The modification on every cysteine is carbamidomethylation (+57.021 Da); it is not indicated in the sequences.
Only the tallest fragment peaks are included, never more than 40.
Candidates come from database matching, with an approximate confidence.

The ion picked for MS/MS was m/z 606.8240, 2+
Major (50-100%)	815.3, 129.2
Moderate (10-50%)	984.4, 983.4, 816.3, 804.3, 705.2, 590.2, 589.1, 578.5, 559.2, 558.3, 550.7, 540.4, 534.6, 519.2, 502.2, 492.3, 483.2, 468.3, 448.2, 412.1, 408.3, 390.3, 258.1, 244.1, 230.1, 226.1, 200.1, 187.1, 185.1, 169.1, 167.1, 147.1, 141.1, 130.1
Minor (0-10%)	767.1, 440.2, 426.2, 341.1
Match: none found
Precursor neutral mass: 1211.633 Da

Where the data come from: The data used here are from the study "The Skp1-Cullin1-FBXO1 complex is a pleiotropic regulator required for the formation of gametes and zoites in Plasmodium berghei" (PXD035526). The sample originates from Plasmodium berghei anka. Sample details: strain: ANKA; extract: anti-HA co-immunoprecipitation. Fragment m/z values are accurate only to about 0.5.